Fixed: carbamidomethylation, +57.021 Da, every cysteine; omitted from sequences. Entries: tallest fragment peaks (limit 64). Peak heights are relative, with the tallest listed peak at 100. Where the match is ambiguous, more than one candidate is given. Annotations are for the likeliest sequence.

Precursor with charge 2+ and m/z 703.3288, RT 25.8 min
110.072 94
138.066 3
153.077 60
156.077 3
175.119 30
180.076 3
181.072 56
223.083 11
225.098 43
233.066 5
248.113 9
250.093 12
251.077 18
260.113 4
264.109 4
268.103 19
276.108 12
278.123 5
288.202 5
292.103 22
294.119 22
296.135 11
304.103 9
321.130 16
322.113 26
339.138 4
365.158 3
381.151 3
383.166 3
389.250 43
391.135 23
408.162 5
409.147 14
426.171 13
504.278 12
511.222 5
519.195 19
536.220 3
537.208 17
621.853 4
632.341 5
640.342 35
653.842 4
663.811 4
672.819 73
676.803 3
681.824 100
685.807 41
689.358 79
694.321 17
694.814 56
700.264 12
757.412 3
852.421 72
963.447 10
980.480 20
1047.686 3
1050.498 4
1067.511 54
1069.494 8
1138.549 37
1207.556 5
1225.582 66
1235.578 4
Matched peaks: 175.119 (y1 +R) | 288.202 (y2 +I) | 389.250 (y3 +T) | 504.278 (y4 +D) | 632.341 (y5 +Q) | 689.358 (y6 +G) | 852.421 (y7 +Y) | 980.480 (y8 +Q) | 1067.511 (y9 +S) | 1138.549 (y10 +A) | 1225.582 (y11 +S) | 181.072 (b1 +(carb)-H) | 268.103 (b2 +S) | 339.138 (b3 +A) | 426.171 (b4 +S) | 963.447 (y8-NH3) | 250.093 (b2-H2O) | 321.130 (b3-H2O) | 408.162 (b4-H2O) | 536.220 (b5-H2O) | 537.208 (b5-NH3) | 700.264 (b6-NH3) | 153.077 (a1) | 694.321 (precursor-H2O^2) | 694.814 (precursor-NH3^2) | 110.072 (H immonium)
Peptide: (carb)-HSASQYGQDTIR
Est. probability: 0.99
Modified residues: carbamylation on the N-terminus
Molecular formula: C57H88N20O22
Monoisotopic mass: 1404.6382 Da
Intensity explained: 59%
Organism: Homo sapiens
Order not shown by the fragments: none

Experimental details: The origin of the sample is Homo sapiens. Proteolysis was carried out with trypsin. The experiment used HCD for fragmentation.